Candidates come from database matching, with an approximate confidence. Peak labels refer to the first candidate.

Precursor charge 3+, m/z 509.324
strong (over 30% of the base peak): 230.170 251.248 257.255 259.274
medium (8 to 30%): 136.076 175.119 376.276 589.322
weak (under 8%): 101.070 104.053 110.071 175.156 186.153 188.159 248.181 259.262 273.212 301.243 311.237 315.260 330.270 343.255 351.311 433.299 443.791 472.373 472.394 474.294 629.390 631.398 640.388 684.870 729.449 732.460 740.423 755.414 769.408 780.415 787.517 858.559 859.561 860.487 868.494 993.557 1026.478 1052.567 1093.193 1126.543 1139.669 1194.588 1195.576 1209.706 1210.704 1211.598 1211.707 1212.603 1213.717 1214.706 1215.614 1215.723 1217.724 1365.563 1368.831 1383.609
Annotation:
m/z 376.276: y1 +K(tmt)
m/z 640.388: y3 +TY
m/z 755.414: y4 +D
m/z 868.494: y5 +L
m/z 443.791: b4^2+
m/z 273.212: a1
m/z 136.076: immonium Y
m/z 230.170: tag ion
Peptide: (tmt)-AK(tmt)LDTYK(tmt)
Conf.: 0.90
Competing matches: -
PTMs: a TMT 6/10/11-plex tag on the N-terminus, a TMT 6/10/11-plex tag on K2 and a TMT 6/10/11-plex tag on K7
Molecular formula: C62[13C]12H123N12[15N]3O18
Share of listed intensity explained: 17%
Measured neutral mass: 1524.950 Da

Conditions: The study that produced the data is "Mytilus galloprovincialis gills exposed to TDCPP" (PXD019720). Organism of origin: Mytilus galloprovincialis. Experimental condition: run type: fraction series; material: gills; mixed conditions: control, solvent control (acetone) and TDCPP 10 µg/L at 7 and 28 days; extract: high pH reversed-phase peptide fraction; fraction: fraction 6. Enzymatic digestion was performed using trypsin. Measured on LTQ Orbitrap Elite.